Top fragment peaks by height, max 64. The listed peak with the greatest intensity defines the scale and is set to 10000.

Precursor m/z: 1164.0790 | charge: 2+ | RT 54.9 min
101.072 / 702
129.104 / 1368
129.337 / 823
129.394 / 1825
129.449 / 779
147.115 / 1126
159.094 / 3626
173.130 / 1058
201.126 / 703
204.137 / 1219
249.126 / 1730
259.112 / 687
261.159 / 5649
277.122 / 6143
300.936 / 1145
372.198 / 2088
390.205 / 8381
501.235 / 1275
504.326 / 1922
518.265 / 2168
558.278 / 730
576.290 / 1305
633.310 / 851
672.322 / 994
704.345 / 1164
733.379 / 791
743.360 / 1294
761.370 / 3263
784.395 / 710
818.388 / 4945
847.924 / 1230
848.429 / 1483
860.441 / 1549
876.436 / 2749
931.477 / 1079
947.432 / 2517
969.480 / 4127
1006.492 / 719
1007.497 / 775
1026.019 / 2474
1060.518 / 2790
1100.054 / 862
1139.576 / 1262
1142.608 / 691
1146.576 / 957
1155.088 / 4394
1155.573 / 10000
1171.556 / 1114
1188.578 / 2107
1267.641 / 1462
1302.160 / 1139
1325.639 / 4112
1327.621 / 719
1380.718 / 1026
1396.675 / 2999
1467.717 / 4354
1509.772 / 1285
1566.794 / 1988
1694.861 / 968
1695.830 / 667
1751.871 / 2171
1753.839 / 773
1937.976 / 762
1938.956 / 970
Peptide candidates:
- EFLWGGAVAAHQLEGGWQEGGK: 0.99
Modified residues: none; Chemical formula: C106H151N29O31; Monoisotopic mass: 2326.1131 Da; Intensity explained: 82%; Observed mass: 2326.143 Da; Order taken from the database: E1-F2, G6-A7
Assigned peaks:
147.12  y1 +K
204.14  y2 +G
261.16  y3 +G
518.27  y5 +QE
704.35  y6 +W
818.39  y8 +GG
947.43  y9 +E
1060.52  y10 +L
1188.58  y11 +Q
1325.64  y12 +H
1396.68  y13 +A
1467.72  y14 +A
847.92  y17++ +GAV
1751.87  y18 +G
876.44  y18++
1026.02  y20++ +LW
277.12  b2 +EF
390.21  b3 +L
576.29  b4 +W
633.31  b5 +G
761.37  b7 +GA
860.44  b8 +V
931.48  b9 +A
1139.58  b11 +AH
1267.64  b12 +Q
1380.72  b13 +L
1509.77  b14 +E
1566.79  b15 +G
969.48  b18++ +GWQ
129.10  y1-H2O
501.24  y5-NH3
1171.56  y11-NH3
259.11  b2-H2O
372.20  b3-H2O
558.28  b4-H2O
672.32  b6-H2O
743.36  b7-H2O
249.13  a2
733.38  a7
1155.57  precursor-NH3++
101.07  imm Q
159.09  imm W
848.43  y17++ 13C

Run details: The digestion used trypsin. Peptides were fragmented with HCD and the spectra were recorded on Q Exactive HF-X.